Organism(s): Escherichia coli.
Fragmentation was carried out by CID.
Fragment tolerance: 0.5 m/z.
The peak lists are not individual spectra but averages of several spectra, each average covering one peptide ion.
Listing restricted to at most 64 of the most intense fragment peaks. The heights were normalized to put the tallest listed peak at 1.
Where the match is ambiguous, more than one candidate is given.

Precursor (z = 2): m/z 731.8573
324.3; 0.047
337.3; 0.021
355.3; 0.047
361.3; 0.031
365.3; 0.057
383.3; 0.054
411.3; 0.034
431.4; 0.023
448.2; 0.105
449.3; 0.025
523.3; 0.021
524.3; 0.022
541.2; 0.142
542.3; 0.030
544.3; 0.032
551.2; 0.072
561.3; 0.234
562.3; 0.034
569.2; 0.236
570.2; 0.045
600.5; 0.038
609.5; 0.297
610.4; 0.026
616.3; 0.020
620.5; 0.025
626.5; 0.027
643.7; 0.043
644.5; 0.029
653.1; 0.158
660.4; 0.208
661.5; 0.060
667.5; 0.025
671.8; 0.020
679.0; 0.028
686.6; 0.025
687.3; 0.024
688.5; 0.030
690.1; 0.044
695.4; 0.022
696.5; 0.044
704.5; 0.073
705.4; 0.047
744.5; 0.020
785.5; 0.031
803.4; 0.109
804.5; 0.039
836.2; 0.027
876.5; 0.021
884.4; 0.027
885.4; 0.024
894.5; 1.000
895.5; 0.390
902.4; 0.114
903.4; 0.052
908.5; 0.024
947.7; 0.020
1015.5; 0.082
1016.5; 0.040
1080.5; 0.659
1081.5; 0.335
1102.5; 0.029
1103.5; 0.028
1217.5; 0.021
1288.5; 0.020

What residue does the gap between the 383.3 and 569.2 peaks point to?
The interval measures 185.9 and matches tryptophan (W), residue mass 186.1.

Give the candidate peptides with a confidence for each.
SASHWYAVLSGER
Reliability: very high

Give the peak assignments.
361.3 y3, 448.2 y4, 561.3 y5, 660.4 y6, 894.5 y8, 1080.5 y9, 609.5 y10++, 653.1 y11++, 383.3 b4, 569.2 b5, 803.4 b7, 902.4 b8, 1015.5 b9, 1102.5 b10, 1288.5 b12, 544.3 y5-NH3, 876.5 y8-H2O, 365.3 b4-H2O, 551.2 b5-H2O, 884.4 b8-H2O, 541.2 a5 or y9++, 449.3 y4 isotope, 562.3 y5 isotope, 570.2 b5 isotope, 661.5 y6 isotope, 804.5 b7 isotope, 895.5 y8 isotope, 903.4 b8 isotope, 1016.5 b9 isotope, 1081.5 y9 isotope

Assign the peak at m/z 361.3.
At m/z 361.3 the ion is y3, which denotes the last 3 residues (GER), charge 1+.

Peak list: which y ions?
y3, y4, y5, y6, y8, y9, y10 and y11.

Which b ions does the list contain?
b4, b5, b7, b8, b9, b10 and b12.

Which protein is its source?
Ferric citrate uptake sigma factor regulator FecR (fecR, P23485), residues 15 to 27.